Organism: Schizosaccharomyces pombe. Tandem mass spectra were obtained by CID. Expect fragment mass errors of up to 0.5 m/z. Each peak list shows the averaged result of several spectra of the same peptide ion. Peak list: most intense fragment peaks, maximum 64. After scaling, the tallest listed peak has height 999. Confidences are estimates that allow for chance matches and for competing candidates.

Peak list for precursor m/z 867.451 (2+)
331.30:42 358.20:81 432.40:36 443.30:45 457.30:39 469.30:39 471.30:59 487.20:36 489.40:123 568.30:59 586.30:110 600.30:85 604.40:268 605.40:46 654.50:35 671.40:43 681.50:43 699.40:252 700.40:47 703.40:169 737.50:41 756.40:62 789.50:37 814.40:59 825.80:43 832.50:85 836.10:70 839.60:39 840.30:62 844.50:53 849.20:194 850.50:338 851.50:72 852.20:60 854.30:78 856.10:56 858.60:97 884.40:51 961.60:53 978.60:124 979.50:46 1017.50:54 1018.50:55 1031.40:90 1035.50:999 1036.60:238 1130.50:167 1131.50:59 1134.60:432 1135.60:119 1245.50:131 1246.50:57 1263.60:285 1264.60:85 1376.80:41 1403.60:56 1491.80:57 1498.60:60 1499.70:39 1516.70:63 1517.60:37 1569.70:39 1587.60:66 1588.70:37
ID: IEDIEVGQFVDGTIAK - very high
Modifications: none | Theoretical neutral mass: 1732.8883 Da | Matched intensity: 83% | Bond coverage: 14 of 15 | Order taken from the database: I1-E2
Ions assigned:
331.30	y3
358.20	b3
432.40	y4
443.30	a4
489.40	y5
586.30	y6-H2O
600.30	b5
604.40	y6
605.40	y6 13C
671.40	a6
681.50	b6-H2O
699.40	b6
700.40	b6 13C
703.40	y7
756.40	b7
832.50	y8-H2O
850.50	y8
851.50	y8 13C
858.60	precursor-H2O++
884.40	b8
961.60	y9-NH3
978.60	y9
979.50	y9 13C
1017.50	y10-H2O
1018.50	y10-NH3
1031.40	b9
1035.50	y10
1036.60	y10 13C
1130.50	b10
1131.50	b10 13C
1134.60	y11
1135.60	y11 13C
1245.50	b11
1246.50	b11 13C
1263.60	y12
1264.60	y12 13C
1376.80	y13
1403.60	b13
1491.80	y14
1498.60	b14-H2O
1516.70	b14
1517.60	b14 13C
1569.70	b15-H2O
1587.60	b15
1588.70	b15 13C